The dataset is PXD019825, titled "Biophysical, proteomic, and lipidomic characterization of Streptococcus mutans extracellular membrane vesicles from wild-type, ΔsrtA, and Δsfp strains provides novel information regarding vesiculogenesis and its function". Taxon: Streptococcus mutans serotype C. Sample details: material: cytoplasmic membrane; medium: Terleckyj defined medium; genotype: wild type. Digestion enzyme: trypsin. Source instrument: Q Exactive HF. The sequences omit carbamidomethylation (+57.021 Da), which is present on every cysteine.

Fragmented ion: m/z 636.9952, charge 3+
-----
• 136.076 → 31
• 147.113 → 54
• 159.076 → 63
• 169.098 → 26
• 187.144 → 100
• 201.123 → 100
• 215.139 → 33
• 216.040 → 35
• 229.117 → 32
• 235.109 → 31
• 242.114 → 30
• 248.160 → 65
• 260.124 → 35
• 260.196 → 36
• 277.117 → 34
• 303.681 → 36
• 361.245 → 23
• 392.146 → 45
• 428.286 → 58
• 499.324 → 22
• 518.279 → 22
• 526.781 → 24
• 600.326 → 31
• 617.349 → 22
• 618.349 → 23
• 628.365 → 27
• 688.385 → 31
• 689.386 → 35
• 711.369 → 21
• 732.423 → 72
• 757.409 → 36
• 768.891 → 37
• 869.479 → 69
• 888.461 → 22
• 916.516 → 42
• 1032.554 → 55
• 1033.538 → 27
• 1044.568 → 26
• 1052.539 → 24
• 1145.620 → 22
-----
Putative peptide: SATLDFEIYHGSQVITK - confident, 99%
Modifications: none
Formula: C86H133N21O28
Theoretical neutral mass: 1907.9629 Da
Backbone bonds with an ion: 11 of 16
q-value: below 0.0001
Protein match: CBS-HotDog domain-containing transcription factor SpxR (spxR, A0AAX1K305)
Position in protein: 403-419
Measured neutral mass: 1907.964 Da
Fragment annotation:
- immonium Y, 136.08
- y1, 147.11
- b2, 159.08
- b3-H2O, 242.11
- y2, 248.16
- b3, 260.12
- y3, 361.25
- internal DFE, 392.15
- y12++, 711.37
- y7, 732.42
- y13++, 768.89
- y8, 869.48
- y9, 1032.55
- y10, 1145.62
Likely co-fragmented peptide: KPAAHVFTAEFEAEEMEEAPAIK/4 at m/z 637.06, with y2 260.20, y4 428.29, y5 499.32, y6 628.37, y7 757.41